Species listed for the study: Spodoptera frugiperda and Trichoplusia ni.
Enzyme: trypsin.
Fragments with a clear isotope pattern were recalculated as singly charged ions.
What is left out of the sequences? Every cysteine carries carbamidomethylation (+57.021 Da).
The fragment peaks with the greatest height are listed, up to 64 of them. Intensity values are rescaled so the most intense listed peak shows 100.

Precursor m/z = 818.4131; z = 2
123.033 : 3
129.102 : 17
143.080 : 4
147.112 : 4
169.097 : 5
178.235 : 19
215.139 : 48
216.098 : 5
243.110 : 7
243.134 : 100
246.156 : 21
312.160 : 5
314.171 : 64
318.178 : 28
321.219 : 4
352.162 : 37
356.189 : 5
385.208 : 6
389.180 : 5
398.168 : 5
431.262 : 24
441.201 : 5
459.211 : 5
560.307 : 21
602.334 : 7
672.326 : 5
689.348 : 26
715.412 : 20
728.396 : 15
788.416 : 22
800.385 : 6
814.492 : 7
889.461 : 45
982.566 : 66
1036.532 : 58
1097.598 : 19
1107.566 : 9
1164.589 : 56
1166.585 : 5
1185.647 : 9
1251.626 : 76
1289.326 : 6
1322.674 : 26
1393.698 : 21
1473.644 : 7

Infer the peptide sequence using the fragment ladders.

Taking the precursor at m/z 818.4131 with its charge of 2+, we get a neutral mass of 1634.812 Da.

y series | from C-terminus | start H2O + H+ (19.018):
y1 147.112: +128.094 = K
y3 318.178: +171.066 = maybe G + N; order not shown
y4 431.262: +113.084 = L/I
y5 560.307: +129.045 = E
y6 689.348: +129.041 = E
y7 788.416: +99.068 = V
y8 889.461: +101.045 = T
y9 1036.532: +147.071 = F
y10 1107.566: +71.034 = A
y11 1164.589: +57.023 = G
y12 1251.626: +87.037 = S
y14 1393.698: +142.072 = a gap consistent with A + A
Gap from the last y ion to MH+: 242.12 = maybe E + L/I, or K + N, or N + Q; order not shown

The b ions, taken from the N-terminus, build up from a proton (1.007):
b2 243.134: +242.127 = maybe E + L/I, or K + N; order not shown
b3 314.171: +71.037 = A
b4 385.208: +71.037 = A

These singly charged ions give only part of the sequence: [gap 242.127]AASGAFTVEEL[gap 171.066]K. Mass does not tell L from I, so L stands for either.

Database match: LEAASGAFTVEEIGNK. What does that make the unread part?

242.127: LE, 242.127 by calculation
171.066: GN, 171.064 by calculation
The peptide's calculated mass is 1634.815 Da.

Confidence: very strong, 99%
Peak labels:
m/z 243.13: b2
m/z 1251.63: y12
m/z 314.17: b3
m/z 1036.53: y9
m/z 1164.59: y11
m/z 215.14: a2
m/z 889.46: y8
m/z 318.18: y3
m/z 689.35: y6
m/z 431.26: y4
m/z 788.42: y7
m/z 1393.70: y14
m/z 560.31: y5
m/z 129.10: y1-H2O
m/z 1107.57: y10
m/z 385.21: b4
m/z 459.21: TVEE internal
m/z 672.33: y6-NH3
m/z 216.10: ASG internal
m/z 147.11: y1
m/z 143.08: AA internal